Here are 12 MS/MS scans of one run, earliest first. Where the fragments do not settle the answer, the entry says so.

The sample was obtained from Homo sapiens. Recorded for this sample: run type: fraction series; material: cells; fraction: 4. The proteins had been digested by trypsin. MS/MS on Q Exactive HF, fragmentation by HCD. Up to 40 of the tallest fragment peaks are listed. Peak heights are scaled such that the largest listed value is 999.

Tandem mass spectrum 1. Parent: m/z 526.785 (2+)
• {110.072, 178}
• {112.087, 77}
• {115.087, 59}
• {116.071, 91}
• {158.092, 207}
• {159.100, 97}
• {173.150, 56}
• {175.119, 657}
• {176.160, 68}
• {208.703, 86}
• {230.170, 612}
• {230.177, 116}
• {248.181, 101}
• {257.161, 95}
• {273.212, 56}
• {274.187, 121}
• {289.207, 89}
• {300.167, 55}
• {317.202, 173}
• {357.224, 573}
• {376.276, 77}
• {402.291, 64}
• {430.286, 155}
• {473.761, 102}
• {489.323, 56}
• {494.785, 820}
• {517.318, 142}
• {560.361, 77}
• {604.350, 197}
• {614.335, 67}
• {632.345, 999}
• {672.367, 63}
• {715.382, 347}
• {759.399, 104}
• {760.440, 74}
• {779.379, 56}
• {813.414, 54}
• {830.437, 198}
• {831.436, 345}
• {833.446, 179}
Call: [+229.1629]-SLSDM[+15.9949]VR [very strong, 99%]
Modifications: a TMT 6/10/11-plex tag on the N-terminus and oxidation on M5 | Formula: C40[13C]4H78N11[15N]O15S | Theoretical neutral mass: 1051.5535 Da | Intensity explained: 72% | Backbone bonds with an ion: 6 of 6 | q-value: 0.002 | Species: Homo sapiens | Observed mass: 1051.555 Da
Peak identities: y1 at 175.119; y2 at 274.187; b1 at 317.202; b2 at 430.286; b3 at 517.318; b4 at 632.345; b5 at 779.379; y1-NH3 at 158.092; y2-NH3 at 257.161; y3-CH4SO at 357.224; y6-CH4SO at 672.367; b4-H2O at 614.335; b5-CH4SO at 715.382; a1 at 289.207; a2 at 402.291; a3 at 489.323; a4 at 604.350; precursor-CH4SO²⁺ at 494.785; imm R-NH3 at 112.087; tag ion at 230.170

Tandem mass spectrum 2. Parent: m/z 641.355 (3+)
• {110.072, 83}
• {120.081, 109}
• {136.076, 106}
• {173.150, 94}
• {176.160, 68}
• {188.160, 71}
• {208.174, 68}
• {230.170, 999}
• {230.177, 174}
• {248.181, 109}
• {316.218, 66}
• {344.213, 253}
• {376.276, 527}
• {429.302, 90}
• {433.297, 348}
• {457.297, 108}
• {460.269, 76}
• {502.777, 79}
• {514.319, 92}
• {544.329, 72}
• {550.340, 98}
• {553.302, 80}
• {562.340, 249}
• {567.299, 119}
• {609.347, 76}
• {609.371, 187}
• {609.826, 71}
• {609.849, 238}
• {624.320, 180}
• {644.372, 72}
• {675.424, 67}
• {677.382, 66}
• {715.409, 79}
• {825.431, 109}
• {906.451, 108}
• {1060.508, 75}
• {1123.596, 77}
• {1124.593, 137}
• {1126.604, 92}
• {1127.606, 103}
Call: [+229.1629]-RFQASQGENLEGK[+229.1629] [very strong, 99%]
Modifications: a TMT 6/10/11-plex tag on the N-terminus and a TMT 6/10/11-plex tag on K13 | Formula: C77[13C]8H138N22[15N]2O26 | Theoretical neutral mass: 1921.0423 Da | Intensity explained: 49% | Backbone bonds with an ion: 6 of 12 | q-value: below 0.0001 | Species: Homo sapiens | Observed mass: 1921.043 Da
Peak identities: y1 at 376.276; y2 at 433.297; y3 at 562.340; y4 at 675.424; b7²⁺ at 502.777; b8²⁺ at 567.299; b9²⁺ at 624.320; y3-H2O at 544.329; b3-NH3 at 644.372; b4-NH3 at 715.409; imm F at 120.081; tag ion at 230.170

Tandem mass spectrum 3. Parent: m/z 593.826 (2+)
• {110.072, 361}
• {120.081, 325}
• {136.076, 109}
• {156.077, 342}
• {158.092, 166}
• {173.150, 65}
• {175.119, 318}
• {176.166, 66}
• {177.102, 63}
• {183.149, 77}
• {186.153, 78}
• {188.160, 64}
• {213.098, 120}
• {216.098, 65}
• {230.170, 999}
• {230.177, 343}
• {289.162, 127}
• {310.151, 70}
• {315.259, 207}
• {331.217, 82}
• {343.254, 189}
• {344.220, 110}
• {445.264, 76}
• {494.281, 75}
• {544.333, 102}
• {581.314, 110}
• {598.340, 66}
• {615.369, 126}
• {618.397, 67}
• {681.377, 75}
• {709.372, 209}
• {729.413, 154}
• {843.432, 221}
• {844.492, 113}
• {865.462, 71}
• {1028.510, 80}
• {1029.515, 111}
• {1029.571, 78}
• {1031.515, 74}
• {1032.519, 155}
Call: [+229.1629]-TYSQVGFR [very strong, 99%]
Modifications: a TMT 6/10/11-plex tag on the N-terminus | Formula: C51[13C]4H84N13[15N]O15 | Theoretical neutral mass: 1185.6345 Da | Intensity explained: 40% | Backbone bonds with an ion: 6 of 7 | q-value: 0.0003 | Species: Homo sapiens | Observed mass: 1185.637 Da
Peak identities: y1 at 175.119; b1 at 331.217; b2 at 494.281; b3 at 581.314; b4 at 709.372; b6 at 865.462; y1-NH3 at 158.092; a4 at 681.377; imm F at 120.081; imm Y at 136.076; tag ion at 230.170

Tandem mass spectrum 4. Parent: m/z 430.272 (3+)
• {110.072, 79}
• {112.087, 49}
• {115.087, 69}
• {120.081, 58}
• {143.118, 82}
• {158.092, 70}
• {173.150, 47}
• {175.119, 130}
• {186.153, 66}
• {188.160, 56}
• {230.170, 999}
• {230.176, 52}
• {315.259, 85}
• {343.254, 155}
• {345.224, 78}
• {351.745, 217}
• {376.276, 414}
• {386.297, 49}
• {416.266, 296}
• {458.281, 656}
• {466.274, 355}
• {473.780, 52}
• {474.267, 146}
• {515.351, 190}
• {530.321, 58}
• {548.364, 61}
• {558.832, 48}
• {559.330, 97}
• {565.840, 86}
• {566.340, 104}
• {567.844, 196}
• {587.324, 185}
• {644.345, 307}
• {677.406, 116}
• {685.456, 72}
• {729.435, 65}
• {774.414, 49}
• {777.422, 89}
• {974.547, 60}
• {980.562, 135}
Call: [+229.1629]-LDEGLRK[+229.1629] [very strong, 99%]
Modifications: a TMT 6/10/11-plex tag on the N-terminus and a TMT 6/10/11-plex tag on K7 | Formula: C51[13C]8H103N13[15N]2O16 | Theoretical neutral mass: 1287.7916 Da | Intensity explained: 61% | Backbone bonds with an ion: 5 of 6 | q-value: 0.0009 | Species: Homo sapiens | Observed mass: 1287.794 Da
Peak identities: y1 at 376.276; y4²⁺ at 351.745; y5²⁺ at 416.266; y6²⁺ at 473.780; b1 at 343.254; b2 at 458.281; b3 at 587.324; b4 at 644.345; y2-NH3 at 515.351; y4-NH3 at 685.456; a1 at 315.259; a3 at 559.330; imm R-NH3 at 112.087; tag ion at 230.170

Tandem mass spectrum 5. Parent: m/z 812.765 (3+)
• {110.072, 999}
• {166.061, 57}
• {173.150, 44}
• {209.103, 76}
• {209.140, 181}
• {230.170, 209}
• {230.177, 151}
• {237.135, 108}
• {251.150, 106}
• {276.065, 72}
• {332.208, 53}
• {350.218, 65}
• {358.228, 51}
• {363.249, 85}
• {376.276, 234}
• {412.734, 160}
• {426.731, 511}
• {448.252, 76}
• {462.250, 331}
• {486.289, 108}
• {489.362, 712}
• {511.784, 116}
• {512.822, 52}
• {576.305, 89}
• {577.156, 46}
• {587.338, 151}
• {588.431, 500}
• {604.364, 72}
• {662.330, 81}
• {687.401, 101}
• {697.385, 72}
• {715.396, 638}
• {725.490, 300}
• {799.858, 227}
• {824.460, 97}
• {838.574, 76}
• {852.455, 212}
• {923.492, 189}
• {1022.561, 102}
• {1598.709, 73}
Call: [+229.1629]-QQTQHAVEGDC[+57.0215]DIHVLK[+229.1629] [very strong, 99%]
Modifications: a TMT 6/10/11-plex tag on the N-terminus, carbamidomethylation on C11 and a TMT 6/10/11-plex tag on K17 | Formula: C98[13C]8H172N28[15N]2O33S | Theoretical neutral mass: 2435.2633 Da | Intensity explained: 91% | Backbone bonds with an ion: 14 of 16 | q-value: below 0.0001 | Species: Bos taurus | Observed mass: 2435.273 Da
Peak identities: y1 at 376.276; y2 at 489.362; y3 at 588.431; y4 at 725.490; y4²⁺ at 363.249; y5 at 838.574; b1 at 358.228; b2 at 486.289; b3 at 587.338; b4 at 715.396; b5 at 852.455; b5²⁺ at 426.731; b6 at 923.492; b6²⁺ at 462.250; b7 at 1022.561; b7²⁺ at 511.784; b8²⁺ at 576.305; b10²⁺ at 662.330; b12 at 1598.709; b12²⁺ at 799.858; b4-H2O at 697.385; a4 at 687.401; a5 at 824.460; internal-HA at 209.103; internal-HV-CO at 209.140; internal-HV at 237.135; internal-IH at 251.150; internal-DC[+57.0215] at 276.065; internal-IHV at 350.218; imm H at 110.072; tag ion at 230.170

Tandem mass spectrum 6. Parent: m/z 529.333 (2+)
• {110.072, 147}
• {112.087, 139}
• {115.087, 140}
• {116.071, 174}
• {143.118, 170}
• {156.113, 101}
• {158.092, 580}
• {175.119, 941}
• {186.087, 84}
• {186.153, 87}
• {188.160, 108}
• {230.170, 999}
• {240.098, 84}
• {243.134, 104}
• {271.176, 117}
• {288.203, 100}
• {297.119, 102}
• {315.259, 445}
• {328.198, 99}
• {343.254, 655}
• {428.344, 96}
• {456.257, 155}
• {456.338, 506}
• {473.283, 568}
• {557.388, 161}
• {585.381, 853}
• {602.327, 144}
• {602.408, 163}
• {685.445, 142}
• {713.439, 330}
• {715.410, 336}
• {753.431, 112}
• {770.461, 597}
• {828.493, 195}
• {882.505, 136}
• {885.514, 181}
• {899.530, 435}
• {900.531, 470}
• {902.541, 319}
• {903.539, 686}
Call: [+229.1629]-LLEQGLR [moderate, 65%] or [+229.1629]-LLEQGIR [very weak, 35%]
These differ only by I and L, which have the same mass.
Observed mass: 1056.651 Da
Peak identities under the best match: y1 at 175.119; y2 at 288.203; y4 at 473.283; y5 at 602.327; y6 at 715.410; b1 at 343.254; b2 at 456.338; b3 at 585.381; b4 at 713.439; b5 at 770.461; y1-NH3 at 158.092; y2-NH3 at 271.176; y3-NH3 at 328.198; y4-NH3 at 456.257; b5-NH3 at 753.431; a1 at 315.259; a2 at 428.344; a3 at 557.388; a4 at 685.445; internal-QG at 186.087; internal-LE at 243.134; imm R-NH3 at 112.087; tag ion at 230.170

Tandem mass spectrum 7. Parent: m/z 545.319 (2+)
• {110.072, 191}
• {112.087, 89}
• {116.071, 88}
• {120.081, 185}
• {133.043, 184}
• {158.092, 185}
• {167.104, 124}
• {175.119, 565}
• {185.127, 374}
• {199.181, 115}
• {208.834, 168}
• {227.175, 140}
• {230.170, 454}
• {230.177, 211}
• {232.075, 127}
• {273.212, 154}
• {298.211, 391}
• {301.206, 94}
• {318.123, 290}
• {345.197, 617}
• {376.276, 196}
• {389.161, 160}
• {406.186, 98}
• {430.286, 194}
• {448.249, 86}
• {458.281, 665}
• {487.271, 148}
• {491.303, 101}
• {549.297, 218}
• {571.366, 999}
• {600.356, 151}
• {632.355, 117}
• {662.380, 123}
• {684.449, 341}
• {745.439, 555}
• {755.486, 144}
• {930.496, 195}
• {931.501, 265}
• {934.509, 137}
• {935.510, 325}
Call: [+229.1629]-DILIAC[+57.0215]R [very strong, 99%]
Modifications: a TMT 6/10/11-plex tag on the N-terminus and carbamidomethylation on C6 | Formula: C44[13C]4H85N12[15N]O13S | Theoretical neutral mass: 1088.6215 Da | Intensity explained: 68% | Backbone bonds with an ion: 6 of 6 | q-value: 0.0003 | Species: Homo sapiens | Observed mass: 1088.623 Da
Peak identities: y1 at 175.119; y3 at 406.186; y5 at 632.355; y6 at 745.439; b1 at 345.197; b2 at 458.281; b3 at 571.366; b4 at 684.449; b5 at 755.486; y1-NH3 at 158.092; y2-NH3 at 318.123; y3-NH3 at 389.161; a2 at 430.286; internal-IA at 185.127; internal-IL-CO at 199.181; internal-IL at 227.175; internal-AC[+57.0215] at 232.075; internal-LIA at 298.211; imm R-NH3 at 112.087; imm C(cam) at 133.043; tag ion at 230.170

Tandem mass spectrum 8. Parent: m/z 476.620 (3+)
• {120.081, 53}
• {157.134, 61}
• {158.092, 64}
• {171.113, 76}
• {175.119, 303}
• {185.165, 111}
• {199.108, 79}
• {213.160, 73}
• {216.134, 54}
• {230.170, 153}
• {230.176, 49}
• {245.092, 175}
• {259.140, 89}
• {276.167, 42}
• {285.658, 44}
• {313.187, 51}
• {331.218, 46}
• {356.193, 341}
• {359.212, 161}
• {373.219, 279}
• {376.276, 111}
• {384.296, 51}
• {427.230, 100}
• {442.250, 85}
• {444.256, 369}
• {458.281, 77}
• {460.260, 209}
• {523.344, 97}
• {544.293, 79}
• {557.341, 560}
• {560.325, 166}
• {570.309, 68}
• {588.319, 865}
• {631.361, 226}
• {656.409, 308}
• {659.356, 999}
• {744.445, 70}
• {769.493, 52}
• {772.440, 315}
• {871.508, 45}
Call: [+229.1629]-ETQALVLAPTR [very strong, 99%]
Modifications: a TMT 6/10/11-plex tag on the N-terminus | Formula: C60[13C]4H111N16[15N]O19 | Theoretical neutral mass: 1426.8347 Da | Intensity explained: 88% | Backbone bonds with an ion: 10 of 10 | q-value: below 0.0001 | Species: Homo sapiens | Observed mass: 1426.838 Da
Peak identities: y1 at 175.119; y2 at 276.167; y3 at 373.219; y4 at 444.256; y5 at 557.341; y6 at 656.409; y7 at 769.493; b1 at 359.212; b2 at 460.260; b3 at 588.319; b4 at 659.356; b5 at 772.440; b6 at 871.508; y1-NH3 at 158.092; y2-NH3 at 259.140; y3-NH3 at 356.193; y4-NH3 at 427.230; b2-H2O at 442.250; b3-H2O at 570.309; a1 at 331.218; a3 at 560.325; a4 at 631.361; a5 at 744.445; internal-PT-CO at 171.113; internal-LV-CO at 185.165; internal-PT at 199.108; internal-LV at 213.160; internal-QAL at 313.187; tag ion at 230.170

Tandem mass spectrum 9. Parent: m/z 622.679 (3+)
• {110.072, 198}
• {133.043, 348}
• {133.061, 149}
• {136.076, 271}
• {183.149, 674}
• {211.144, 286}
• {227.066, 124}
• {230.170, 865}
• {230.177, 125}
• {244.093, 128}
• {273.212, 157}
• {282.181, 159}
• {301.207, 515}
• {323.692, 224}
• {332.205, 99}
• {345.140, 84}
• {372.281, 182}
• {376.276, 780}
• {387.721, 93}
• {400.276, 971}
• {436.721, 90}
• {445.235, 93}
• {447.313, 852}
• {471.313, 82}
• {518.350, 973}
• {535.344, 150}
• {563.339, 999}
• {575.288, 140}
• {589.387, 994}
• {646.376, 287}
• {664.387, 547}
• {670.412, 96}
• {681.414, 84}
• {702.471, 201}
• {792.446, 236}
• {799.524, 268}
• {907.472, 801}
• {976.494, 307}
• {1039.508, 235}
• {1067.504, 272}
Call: [+229.1629]-AVYTQDC[+57.0215]PLAAAK[+229.1629] [very strong, 99%]
Modifications: a TMT 6/10/11-plex tag on the N-terminus, carbamidomethylation on C7 and a TMT 6/10/11-plex tag on K13 | Formula: C77[13C]8H138N18[15N]2O24S | Theoretical neutral mass: 1865.0123 Da | Intensity explained: 87% | Backbone bonds with an ion: 12 of 12 | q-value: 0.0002 | Species: Homo sapiens | Observed mass: 1865.015 Da
Peak identities: y1 at 376.276; y2 at 447.313; y3 at 518.350; y4 at 589.387; y5 at 702.471; y6 at 799.524; b1 at 301.207; b2 at 400.276; b3 at 563.339; b4 at 664.387; b5 at 792.446; b6 at 907.472; b7 at 1067.504; b4-H2O at 646.376; a1 at 273.212; a2 at 372.281; a3 at 535.344; a7 at 1039.508; internal-PL-CO at 183.149; internal-PL at 211.144; internal-QD at 244.093; internal-PLA at 282.181; internal-TQD at 345.140; imm C(cam) at 133.043; imm Y at 136.076; tag ion at 230.170

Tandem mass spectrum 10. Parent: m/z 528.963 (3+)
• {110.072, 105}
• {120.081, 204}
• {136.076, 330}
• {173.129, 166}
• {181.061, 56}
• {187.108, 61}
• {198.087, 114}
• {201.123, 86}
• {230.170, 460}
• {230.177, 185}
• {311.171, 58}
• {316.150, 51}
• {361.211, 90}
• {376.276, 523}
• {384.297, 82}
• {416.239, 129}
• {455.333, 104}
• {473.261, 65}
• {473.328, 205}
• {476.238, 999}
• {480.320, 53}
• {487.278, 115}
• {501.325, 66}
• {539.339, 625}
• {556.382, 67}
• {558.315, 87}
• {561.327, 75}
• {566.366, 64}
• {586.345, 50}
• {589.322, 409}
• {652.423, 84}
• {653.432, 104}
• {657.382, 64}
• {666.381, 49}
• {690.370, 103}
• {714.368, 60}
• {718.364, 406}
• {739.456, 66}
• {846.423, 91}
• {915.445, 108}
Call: [+229.1629]-MDIEQSLYK[+229.1629] [very strong, 99%]
Modifications: a TMT 6/10/11-plex tag on the N-terminus and a TMT 6/10/11-plex tag on K9 | Formula: C65[13C]8H119N13[15N]2O21S | Theoretical neutral mass: 1583.8635 Da | Intensity explained: 68% | Backbone bonds with an ion: 8 of 8 | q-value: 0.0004 | Species: Homo sapiens | Observed mass: 1583.867 Da
Peak identities: y1 at 376.276; y2 at 539.339; y3 at 652.423; y4 at 739.456; b1 at 361.211; b2 at 476.238; b3 at 589.322; b4 at 718.364; b5 at 846.423; b6-H2O at 915.445; a3 at 561.327; a4 at 690.370; internal-SL-CO at 173.129; internal-SL at 201.123; imm Y at 136.076; tag ion at 230.170

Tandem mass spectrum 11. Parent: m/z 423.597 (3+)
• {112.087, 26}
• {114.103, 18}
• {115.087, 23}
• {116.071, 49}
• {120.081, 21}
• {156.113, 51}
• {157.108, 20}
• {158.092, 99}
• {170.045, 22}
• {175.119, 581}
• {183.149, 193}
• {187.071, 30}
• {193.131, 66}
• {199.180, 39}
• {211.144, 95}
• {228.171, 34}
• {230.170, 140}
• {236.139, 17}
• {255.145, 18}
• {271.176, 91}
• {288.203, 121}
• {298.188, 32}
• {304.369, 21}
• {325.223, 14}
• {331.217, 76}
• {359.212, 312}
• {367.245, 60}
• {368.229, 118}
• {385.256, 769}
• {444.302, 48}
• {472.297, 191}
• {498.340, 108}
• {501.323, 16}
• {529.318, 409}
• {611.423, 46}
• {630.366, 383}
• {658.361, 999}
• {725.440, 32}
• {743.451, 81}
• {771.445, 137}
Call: [+229.1629]-ELGELIPLR [very strong, 99%]
Modifications: a TMT 6/10/11-plex tag on the N-terminus | Formula: C55[13C]4H102N13[15N]O16 | Theoretical neutral mass: 1267.7703 Da | Intensity explained: 93% | Backbone bonds with an ion: 8 of 8 | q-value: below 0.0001 | Species: Homo sapiens | Observed mass: 1267.769 Da
Peak identities: y1 at 175.119; y2 at 288.203; y3 at 385.256; y3²⁺ at 193.131; y4 at 498.340; y5 at 611.423; b1 at 359.212; b2 at 472.297; b3 at 529.318; b4 at 658.361; b5 at 771.445; y1-H2O at 157.108; y1-NH3 at 158.092; y2-NH3 at 271.176; y3-H2O at 367.245; y3-NH3 at 368.229; a1 at 331.217; a2 at 444.302; a3 at 501.323; a4 at 630.366; a5 at 743.451; internal-IP-CO at 183.149; internal-GE at 187.071; internal-IP at 211.144; imm R-NH3 at 112.087; tag ion at 230.170

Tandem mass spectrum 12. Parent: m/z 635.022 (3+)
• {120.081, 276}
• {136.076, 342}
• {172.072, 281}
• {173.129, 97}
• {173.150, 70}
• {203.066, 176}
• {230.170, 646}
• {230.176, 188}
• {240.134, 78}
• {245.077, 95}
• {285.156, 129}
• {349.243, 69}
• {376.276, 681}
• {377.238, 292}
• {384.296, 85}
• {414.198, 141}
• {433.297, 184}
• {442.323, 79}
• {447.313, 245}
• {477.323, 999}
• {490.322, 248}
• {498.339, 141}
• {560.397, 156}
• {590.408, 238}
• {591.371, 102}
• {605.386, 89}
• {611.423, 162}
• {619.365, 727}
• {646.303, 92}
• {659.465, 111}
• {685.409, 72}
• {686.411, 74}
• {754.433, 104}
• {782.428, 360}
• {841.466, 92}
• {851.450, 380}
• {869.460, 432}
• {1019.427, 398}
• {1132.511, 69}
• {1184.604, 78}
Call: [+229.1629]-FLEYSISDEITK[+229.1629] [very strong, 99%]
Modifications: a TMT 6/10/11-plex tag on the N-terminus and a TMT 6/10/11-plex tag on K12 | Formula: C82[13C]8H141N15[15N]2O27 | Theoretical neutral mass: 1902.0392 Da | Intensity explained: 68% | Backbone bonds with an ion: 9 of 11 | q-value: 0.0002 | Species: Homo sapiens | Observed mass: 1902.044 Da
Peak identities: y1 at 376.276; y2 at 477.323; y3 at 590.408; b1 at 377.238; b2 at 490.322; b3 at 619.365; b4 at 782.428; b5 at 869.460; b8 at 1184.604; b5-H2O at 851.450; a1 at 349.243; a3 at 591.371; a4 at 754.433; a5 at 841.466; internal-SD at 203.066; internal-DE at 245.077; imm F at 120.081; imm Y at 136.076; tag ion at 230.170
Looks chimeric with: [+229.1629]-WDDSGNDIIVLAK[+229.1629]/3 at m/z 635.36, with y2 at 447.313; y3 at 560.397; b3 at 646.303; y4 at 659.465; b7 at 1019.427; b8 at 1132.511